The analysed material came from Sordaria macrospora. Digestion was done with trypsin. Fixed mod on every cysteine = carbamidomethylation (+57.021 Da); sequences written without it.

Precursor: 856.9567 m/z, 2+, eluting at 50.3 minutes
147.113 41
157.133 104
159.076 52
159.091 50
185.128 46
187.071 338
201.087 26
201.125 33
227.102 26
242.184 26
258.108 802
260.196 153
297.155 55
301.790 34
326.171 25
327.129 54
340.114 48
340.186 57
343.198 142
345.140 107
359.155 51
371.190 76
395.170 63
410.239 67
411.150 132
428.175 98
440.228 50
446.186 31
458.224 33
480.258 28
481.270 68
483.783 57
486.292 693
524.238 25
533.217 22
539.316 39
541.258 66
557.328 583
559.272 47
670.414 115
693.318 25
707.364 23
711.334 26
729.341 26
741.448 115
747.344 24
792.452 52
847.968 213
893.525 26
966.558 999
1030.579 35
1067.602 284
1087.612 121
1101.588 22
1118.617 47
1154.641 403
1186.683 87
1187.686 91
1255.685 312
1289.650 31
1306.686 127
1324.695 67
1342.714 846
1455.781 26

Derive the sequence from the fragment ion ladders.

The precursor, m/z 856.9567 with charge state 2+, has neutral mass 1711.899 Da.

From a start of water plus a proton (19.018), the y ions read from the C-terminal end:
y1 147.113: +128.095 = K
y2 260.196: +113.083 = L/I
y4 486.292: +226.096 = perhaps E + P (order unknown)
y5 557.328: +71.036 = A
y6 670.414: +113.086 = L/I
y7 741.448: +71.034 = A
y9 966.558: +225.110 = perhaps P + Q (order unknown)
y10 1067.602: +101.044 = T
y11 1154.641: +87.039 = S
y12 1255.685: +101.044 = T
y13 1342.714: +87.029 = S
From the end of the y ladder to the whole peptide (MH+): 370.19 = a gap (residues unknown)

b ions: N-terminus first, starting mass one proton (1.007):
b(n) 187.071: +186.064 = perhaps W, or A + D, or E + G (order unknown)
b(n) 258.108: +71.037 = A
b(n) 371.190: +113.082 = L/I
b(n) 458.224: +87.034 = S
b(n) 559.272: +101.048 = T
b(n) 747.344: +188.072 = perhaps G + M, or S + T (order unknown)

Partial sequence: [186.064 Da]ALSTST[225.110 Da]ALA[226.096 Da]LK. Each L may be isoleucine.

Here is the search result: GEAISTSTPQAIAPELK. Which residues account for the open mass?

Gap 186.064 -> GE (186.064)
Gap 225.110 -> PQ (225.111)
Gap 226.096 -> PE (226.095)
Calculated mass 1711.899 Da; observed 1711.899 Da.

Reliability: secure, 99%
Assignments:
mz,ion
147.113,y1
157.133,internal-AI-CO
159.076,a2
185.128,internal-AI
187.071,b2
201.087,internal-EA
201.125,internal-IS
227.102,internal-PE
242.184,y2-H2O
258.108,b3
260.196,y2
297.155,internal-PQA
340.186,internal-PEL
343.198,a4
371.190,b4
410.239,internal-PQAI
458.224,b5
483.783,y9^2+
486.292,y4
539.316,y5-H2O
541.258,b6-H2O
557.328,y5
559.272,b6
670.414,y6
729.341,b8-H2O
741.448,y7
747.344,b8
966.558,y9
1067.602,y10
1154.641,y11
1255.685,y12
1342.714,y13